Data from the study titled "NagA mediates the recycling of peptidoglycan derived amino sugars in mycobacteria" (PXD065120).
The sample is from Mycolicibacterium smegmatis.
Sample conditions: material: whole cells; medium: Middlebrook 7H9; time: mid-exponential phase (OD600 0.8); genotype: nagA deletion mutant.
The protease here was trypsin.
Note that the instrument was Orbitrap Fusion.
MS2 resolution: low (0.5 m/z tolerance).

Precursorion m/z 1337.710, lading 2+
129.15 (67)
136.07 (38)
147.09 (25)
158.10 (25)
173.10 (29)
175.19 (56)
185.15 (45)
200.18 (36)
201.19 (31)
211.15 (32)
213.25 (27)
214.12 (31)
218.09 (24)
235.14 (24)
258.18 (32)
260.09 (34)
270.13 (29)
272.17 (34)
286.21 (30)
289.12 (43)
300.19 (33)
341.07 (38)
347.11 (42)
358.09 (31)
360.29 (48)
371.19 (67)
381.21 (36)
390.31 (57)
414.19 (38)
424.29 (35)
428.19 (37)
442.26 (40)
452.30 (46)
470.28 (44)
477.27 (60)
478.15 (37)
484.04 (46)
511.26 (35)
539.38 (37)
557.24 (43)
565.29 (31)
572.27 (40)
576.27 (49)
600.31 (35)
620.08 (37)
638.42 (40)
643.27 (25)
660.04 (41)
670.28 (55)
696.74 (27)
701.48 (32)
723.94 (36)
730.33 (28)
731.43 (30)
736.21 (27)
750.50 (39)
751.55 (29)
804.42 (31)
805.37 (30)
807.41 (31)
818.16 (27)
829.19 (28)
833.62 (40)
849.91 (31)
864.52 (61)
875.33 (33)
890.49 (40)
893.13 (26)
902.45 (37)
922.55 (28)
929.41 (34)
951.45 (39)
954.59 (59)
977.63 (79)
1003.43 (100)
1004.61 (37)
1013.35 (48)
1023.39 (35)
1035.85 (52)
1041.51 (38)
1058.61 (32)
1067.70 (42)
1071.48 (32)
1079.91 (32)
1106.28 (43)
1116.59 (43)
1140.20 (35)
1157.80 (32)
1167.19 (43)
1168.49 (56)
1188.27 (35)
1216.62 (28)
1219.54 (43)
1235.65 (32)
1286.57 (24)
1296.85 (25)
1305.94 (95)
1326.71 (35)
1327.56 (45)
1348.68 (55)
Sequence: LADAVAEHM(+15.99)SPPLPLIGAGELVSTAAK
Conf.: very high, 99%
Elemental formula: C118H196N30O38S | Protein: Cystathionine beta-synthase (MSMEG_5270, A0R2X8) | Protein positions: 401-427 | Species: Mycolicibacterium smegmatis | Observed mass: 2673.405 Da | Order not shown by the fragments: L1-A2, M9-S10, P14-L15, I16-L21
Peak assignments: 147.09 [y(1)]; 218.09 [y(2)]; 289.12 [y(3)]; 390.31 [y(4)]; 477.27 [y(5)]; 576.27 [y(6)]; 1116.59 [y(12)]; 1326.71 [y(14)]; 1067.70 [y(21)(2+)]; 1188.27 [y(24)(2+)]; 185.15 [b(2)]; 300.19 [b(3)]; 371.19 [b(4)]; 470.28 [b(5)]; 670.28 [b(7)]; 807.41 [b(8)]; 1041.51 [b(10)]; 1235.65 [b(12)]; 1348.68 [b(13)]; 129.15 [y(1)-H2O]; 200.18 [y(2)-H2O]; 452.30 [b(5)-H2O]; 272.17 [a(3)]; 1003.43 [y(11) or y(20)(2+)]